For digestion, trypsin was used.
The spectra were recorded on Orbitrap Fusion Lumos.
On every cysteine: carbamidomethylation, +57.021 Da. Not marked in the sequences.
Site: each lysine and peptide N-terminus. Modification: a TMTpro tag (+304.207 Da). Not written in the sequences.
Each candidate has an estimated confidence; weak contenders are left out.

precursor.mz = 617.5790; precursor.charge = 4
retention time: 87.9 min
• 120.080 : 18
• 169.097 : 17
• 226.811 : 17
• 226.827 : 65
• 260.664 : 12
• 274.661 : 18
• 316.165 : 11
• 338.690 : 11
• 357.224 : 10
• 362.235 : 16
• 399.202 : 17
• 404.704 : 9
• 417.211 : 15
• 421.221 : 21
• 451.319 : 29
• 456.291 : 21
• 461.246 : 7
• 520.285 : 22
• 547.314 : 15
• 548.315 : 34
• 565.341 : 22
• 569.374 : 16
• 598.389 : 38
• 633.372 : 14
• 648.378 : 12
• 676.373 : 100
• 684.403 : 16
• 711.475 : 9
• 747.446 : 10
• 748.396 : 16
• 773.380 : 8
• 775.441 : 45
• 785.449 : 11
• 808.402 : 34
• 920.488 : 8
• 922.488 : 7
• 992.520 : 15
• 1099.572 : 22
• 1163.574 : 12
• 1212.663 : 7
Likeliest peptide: GWQVPAFTLGGEATDIVVM(+15.99)R (confidence 0.99)
PTMs: oxidation on M19 | Elemental formula: C105[13C]7H176N26[15N]2O32S | Theoretical neutral mass: 2466.2902 Da | Mass error: -1.3 ppm | Explained intensity: 57% | Backbone bonds with an ion: 10 of 19 | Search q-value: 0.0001 | Precursor neutral mass: 2466.287 Da | Order not fixed by the main ion series: P5-L9, G10-E12, A13-T14, V18-R20
Marked peaks: 421.221: y3, 520.285: y4, 633.372: y5, 748.396: y6, 920.488: y8, 1163.574: y11, 362.235: b1, 548.315: b2, 676.373: b3, 775.441: b4, 357.224: y3-CH4SO, 456.291: y4-CH4SO, 569.374: y5-CH4SO, 684.403: y6-CH4SO, 785.449: y7-CH4SO, 1099.572: y11-CH4SO, 1212.663: y12-CH4SO, 648.378: a3, 747.446: a4, 316.165: internal-PAF, 417.211: internal-PAFT, 120.080: F immonium